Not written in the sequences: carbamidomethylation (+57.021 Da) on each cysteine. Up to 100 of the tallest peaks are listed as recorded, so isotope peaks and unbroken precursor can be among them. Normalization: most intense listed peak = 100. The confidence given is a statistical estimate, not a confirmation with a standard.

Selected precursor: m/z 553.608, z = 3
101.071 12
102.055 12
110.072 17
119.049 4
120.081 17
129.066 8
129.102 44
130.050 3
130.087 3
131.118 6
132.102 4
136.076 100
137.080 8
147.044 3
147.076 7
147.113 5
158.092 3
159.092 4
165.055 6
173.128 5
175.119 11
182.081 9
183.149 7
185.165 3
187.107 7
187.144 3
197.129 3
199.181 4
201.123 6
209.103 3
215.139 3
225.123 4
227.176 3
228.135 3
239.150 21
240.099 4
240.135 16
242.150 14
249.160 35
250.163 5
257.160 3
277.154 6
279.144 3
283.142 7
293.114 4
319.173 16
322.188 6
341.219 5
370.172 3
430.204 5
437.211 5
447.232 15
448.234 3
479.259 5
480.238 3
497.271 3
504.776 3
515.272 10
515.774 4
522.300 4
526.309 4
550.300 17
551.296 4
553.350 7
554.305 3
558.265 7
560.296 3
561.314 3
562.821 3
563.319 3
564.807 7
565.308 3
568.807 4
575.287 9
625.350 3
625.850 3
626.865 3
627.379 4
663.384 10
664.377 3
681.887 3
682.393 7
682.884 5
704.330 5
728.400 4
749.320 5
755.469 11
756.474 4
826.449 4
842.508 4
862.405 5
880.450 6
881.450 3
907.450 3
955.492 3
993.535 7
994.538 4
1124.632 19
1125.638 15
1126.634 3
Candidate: LDIHAIYEEQQGSR
Est. probability: 99%
Theoretical neutral mass: 1657.8060 Da
Share of listed intensity explained: 39%
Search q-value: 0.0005
Neutral mass: 1657.802 Da
Cleavage: one end was not made by the enzyme
Marked peaks:
- imm(Q), 101.071
- imm(E), 102.055
- imm(H), 110.072
- imm(Y), 136.076
- imm(Y) iso1, 137.080
- y1-NH3, 158.092
- y1, 175.119
- a2, 201.123
- b4++, 240.135
- y5-H2O++, 279.144
- y3, 319.173
- int. IHA, 322.188
- y4-NH3, 430.204
- int. DIHA, 437.211
- y4, 447.232
- y4 iso1, 448.234
- b4, 479.259
- a5, 522.300
- b5, 550.300
- y5-NH3, 558.265
- y5, 575.287
- b6, 663.384
- y6, 704.330
- b7, 826.449
- b8, 955.492

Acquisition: Biological source: Saccharomyces cerevisiae. Sample details: material: affinity-purified protein complexes from cell lysate; medium: YPD rich medium; time: grown to OD600 1.0; extract: anti-FLAG or IgG bead affinity purification, on-bead trypsin digest. Protease: trypsin. Which instrument and fragmentation? Q Exactive HF and HCD.